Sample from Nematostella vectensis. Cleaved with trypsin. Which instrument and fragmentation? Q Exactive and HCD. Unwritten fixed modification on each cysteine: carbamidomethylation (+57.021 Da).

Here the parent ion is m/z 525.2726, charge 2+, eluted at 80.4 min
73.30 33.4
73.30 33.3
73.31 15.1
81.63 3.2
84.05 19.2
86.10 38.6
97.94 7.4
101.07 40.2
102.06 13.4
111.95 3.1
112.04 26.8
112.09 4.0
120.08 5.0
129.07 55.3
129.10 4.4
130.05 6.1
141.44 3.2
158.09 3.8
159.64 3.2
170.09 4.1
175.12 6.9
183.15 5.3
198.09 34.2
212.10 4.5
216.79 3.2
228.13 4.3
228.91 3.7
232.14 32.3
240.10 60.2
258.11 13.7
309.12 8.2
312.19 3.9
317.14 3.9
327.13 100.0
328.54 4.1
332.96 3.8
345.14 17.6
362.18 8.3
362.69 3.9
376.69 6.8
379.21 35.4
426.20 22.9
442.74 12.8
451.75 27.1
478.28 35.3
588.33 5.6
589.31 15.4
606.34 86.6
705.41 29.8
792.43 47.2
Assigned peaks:
mz,ion
175.12,y1 +R
232.14,y2 +G
379.21,y3 +F
478.28,y4 +V
606.34,y5 +Q
705.41,y6 +V
792.43,y7 +S
130.05,b1 +(ac)-S
258.11,b2 +Q
345.14,b3 +S
158.09,y1-NH3
362.18,y3-NH3
589.31,y5-NH3
451.75,y8-H2O++
240.10,b2-H2O
327.13,b3-H2O
426.20,b4-H2O
102.06,a1
317.14,a3
228.13,int. VQ
84.05,Imm-Q-NH3
101.07,Imm-Q
112.09,Imm-R-NH3
120.08,Imm-F
Match: (ac)-SQSVQVFGR, 99%
Modified residues: acetylation on the N-terminus; Share of listed intensity explained: 66%; Bonds covered: 8 of 8; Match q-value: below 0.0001; Protein: Small ribosomal subunit protein uS9 (NEMVEDRAFT_v1g245162, A7SGN4); Location: 2-10; Organism: Nematostella vectensis; Observed mass: 1048.531 Da; Residues whose order the peaks leave open: none